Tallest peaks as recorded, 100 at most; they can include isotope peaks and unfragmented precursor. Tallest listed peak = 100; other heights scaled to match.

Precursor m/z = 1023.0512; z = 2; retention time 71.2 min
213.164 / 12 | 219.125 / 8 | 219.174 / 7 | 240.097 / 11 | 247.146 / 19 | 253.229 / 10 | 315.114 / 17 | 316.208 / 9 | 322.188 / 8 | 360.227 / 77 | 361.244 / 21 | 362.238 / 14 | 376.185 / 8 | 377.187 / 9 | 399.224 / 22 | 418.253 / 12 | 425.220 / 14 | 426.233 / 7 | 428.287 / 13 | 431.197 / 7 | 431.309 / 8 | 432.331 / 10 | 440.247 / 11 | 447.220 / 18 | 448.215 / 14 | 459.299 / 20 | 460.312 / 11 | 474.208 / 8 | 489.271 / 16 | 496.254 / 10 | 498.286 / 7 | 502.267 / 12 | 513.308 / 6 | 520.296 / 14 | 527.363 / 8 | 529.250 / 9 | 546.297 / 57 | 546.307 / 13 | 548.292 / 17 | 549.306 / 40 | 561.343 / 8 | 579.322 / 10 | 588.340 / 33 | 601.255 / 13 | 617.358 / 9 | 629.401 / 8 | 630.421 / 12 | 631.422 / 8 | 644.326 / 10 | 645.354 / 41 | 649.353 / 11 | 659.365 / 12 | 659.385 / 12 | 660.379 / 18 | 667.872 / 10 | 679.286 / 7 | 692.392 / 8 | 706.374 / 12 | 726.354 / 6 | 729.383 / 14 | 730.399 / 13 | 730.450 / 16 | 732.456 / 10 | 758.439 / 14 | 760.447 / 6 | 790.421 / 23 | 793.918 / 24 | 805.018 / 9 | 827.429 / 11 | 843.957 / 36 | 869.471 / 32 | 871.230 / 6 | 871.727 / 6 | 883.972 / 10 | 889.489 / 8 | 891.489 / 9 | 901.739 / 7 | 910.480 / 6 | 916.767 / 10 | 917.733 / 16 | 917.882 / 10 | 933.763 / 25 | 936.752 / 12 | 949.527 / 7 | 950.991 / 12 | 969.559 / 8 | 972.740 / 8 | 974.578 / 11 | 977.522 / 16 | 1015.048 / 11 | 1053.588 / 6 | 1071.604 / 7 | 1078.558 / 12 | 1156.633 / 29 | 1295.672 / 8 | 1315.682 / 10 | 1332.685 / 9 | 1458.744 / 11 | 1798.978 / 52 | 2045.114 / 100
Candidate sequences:
  FVIVEGLMSTVHAITATQK - 99%
PTMs: none
Monoisotopic mass: 2044.1027 Da
Precursor mass error: -7.3 ppm
Bonds covered: 9 of 18
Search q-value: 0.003
Measured neutral mass: 2044.088 Da
Peptide ends: one end was not made by the enzyme
Order not fixed by the main ion series: S9-V11, H12-K19
Fragment assignments:
* 2045.114 = prec
* 360.227 = b3
* 1798.978 = y17
* 645.354 = b6
* 588.340 = b5
* 869.471 = y8
* 1156.633 = y11
* 793.918 = y15^2
* 399.224 = internal IVEG
* 459.299 = b4
* 247.146 = b2
* 730.450 = a7
* 729.383 = y14^2
* 758.439 = b7
* 891.489 = y17-NH3^2
* 889.489 = b8
* 322.188 = internal HAI
* 1295.672 = b12-H2O
* 949.527 = y18^2
* 431.197 = internal EGLM

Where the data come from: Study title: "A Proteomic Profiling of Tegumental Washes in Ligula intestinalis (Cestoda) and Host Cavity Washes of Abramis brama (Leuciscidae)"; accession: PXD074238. Sample details: extract: PBS wash with protease inhibitors. Peptides were generated by digestion with trypsin. What were the spectra measured on? timsTOF Pro.